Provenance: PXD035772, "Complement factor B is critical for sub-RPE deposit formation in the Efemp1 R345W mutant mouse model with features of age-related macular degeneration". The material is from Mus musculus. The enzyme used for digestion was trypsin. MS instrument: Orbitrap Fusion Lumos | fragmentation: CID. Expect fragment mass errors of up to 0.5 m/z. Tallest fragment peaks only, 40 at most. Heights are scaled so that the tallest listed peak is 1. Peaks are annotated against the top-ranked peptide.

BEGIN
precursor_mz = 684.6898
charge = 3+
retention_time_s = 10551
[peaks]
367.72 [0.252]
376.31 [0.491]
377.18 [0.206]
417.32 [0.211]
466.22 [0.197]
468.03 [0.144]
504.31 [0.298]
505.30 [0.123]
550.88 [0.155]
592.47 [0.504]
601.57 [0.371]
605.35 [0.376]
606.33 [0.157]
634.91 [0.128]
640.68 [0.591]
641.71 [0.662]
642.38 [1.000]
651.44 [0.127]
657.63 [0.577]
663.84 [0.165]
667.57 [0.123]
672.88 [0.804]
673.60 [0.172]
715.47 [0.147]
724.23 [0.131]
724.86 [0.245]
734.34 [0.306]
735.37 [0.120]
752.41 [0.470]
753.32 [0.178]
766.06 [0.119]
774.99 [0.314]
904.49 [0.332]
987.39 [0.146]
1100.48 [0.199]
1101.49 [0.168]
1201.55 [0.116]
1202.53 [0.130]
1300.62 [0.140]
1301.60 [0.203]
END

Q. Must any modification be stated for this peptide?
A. Yep: a TMT 6/10/11-plex tag on the N-terminus, oxidation on M1, oxidation on M10 and a TMT 6/10/11-plex tag on K13.

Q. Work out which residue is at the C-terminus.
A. Lysine, K.

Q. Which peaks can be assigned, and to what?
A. 376.31 [y1] | 504.31 [y2] | 605.35 [y3] | 752.41 [y4] | 987.39 [b6] | 1100.48 [b7] | 550.88 [b7(2+)] | 1201.55 [b8] | 601.57 [b8(2+)] | 1300.62 [b9] | 724.23 [b10(2+)] | 774.99 [b11(2+)] | 734.34 [y4-H2O] | 592.47 [b8-H2O(2+)] | 641.71 [b9-H2O(2+)] | 715.47 [b10-H2O(2+)] | 766.06 [b11-H2O(2+)] | 505.30 [y2+i] | 606.33 [y3+i] | 753.32 [y4+i] | 1101.49 [b7+i]

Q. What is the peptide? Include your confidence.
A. [TMT6plex]-M[Oxidation]NFSDFLTVM[Oxidation]TQK[TMT6plex] [0.99]

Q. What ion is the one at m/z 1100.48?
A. The ion b7 accounts for m/z 1100.48: the first 7 residues (MNFSDFL), charge 1+.

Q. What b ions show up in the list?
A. b6, b7, b8, b9, b10 and b11.